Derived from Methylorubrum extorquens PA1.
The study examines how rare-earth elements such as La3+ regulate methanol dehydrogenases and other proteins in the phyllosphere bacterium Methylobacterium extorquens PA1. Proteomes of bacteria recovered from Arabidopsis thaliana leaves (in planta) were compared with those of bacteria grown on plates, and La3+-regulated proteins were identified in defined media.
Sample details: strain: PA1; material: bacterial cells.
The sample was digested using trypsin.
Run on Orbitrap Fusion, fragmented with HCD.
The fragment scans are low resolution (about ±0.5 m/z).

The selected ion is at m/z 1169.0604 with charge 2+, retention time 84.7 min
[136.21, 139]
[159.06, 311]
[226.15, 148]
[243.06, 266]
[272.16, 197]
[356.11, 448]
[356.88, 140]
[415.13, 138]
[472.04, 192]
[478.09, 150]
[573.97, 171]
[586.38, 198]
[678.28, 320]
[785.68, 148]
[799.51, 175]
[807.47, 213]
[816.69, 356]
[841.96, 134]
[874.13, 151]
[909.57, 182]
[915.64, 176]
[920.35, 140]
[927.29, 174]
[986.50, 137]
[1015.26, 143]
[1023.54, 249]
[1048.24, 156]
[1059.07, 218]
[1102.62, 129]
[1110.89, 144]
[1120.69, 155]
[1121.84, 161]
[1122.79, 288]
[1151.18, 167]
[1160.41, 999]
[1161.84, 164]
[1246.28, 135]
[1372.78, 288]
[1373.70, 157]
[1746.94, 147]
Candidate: GYAWLDTGTHDSLLEAGEFVR - confident, 99%
Mods: none
Chemical formula: C105H153N27O34
Monoisotopic mass: 2336.1073 Da
Backbone bonds with an ion: 6 of 20
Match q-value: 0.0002
Fragment annotation: prec-H2O 2+ = 1160.41 | y15 2+ = 816.69 | imm. W = 159.06 | y12 = 1372.78 | y18 2+ or b19-H2O 2+ = 1023.54 | y19 2+ = 1059.07 | b7 or y7 = 807.47 | y12 isotope = 1373.70 | y10 = 1120.69 | y16 2+ = 874.13 | y16 = 1746.94 | imm. Y = 136.21 | b10 = 1102.62